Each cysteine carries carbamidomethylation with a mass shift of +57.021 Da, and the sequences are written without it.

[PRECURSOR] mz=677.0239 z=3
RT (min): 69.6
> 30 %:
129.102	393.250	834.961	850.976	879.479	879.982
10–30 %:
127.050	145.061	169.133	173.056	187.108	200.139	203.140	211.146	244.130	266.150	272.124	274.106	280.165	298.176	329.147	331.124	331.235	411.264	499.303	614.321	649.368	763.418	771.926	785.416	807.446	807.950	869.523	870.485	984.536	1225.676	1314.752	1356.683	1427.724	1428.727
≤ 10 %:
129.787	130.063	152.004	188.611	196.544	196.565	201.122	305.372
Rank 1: GDVGSADIQDLEKWLAKIA - high
Mods: none | Formula: C90H145N23O30 | Calculated monoisotopic mass: 2028.0528 Da | Intensity explained: 49% | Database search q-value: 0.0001 | Protein: Signal recognition particle receptor subunit beta (SRPRB, Q9Y5M8) | Location: 253-271 | Species: Homo sapiens
Peaks accounted for:
y2+	203.140
y3+	331.235
y11+	1314.752
y13++	771.926
y14++	807.446
y15++	850.976
y16++	879.479
b2+	173.056
b3+	272.124
b4+	329.147
y11-NH3++	649.368
y13-NH3++	763.418
y16-H2O++	870.485
a2+	145.061
a3+	244.130
internal-SAD	274.106
internal-GSAD	331.124
internal-KWLA	499.303
y14++ M+1	807.950
y16++ M+1	879.982

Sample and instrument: Sample source (organism): Homo sapiens. The sample: strain: HAP1; material: cells; genotype: ADO knockout, transfected with JUNB-FLAG plasmid; health: chronic myelogenous leukemia derived cell line; treatment: non-targeting control siRNA; dose: 25 nM siRNA; medium: IMDM; extract: JUNB-FLAG immunoprecipitation (Flag-Trap), Arg-C digest. The measurements used Orbitrap Eclipse as the mass spectrometer and HCD for fragmentation.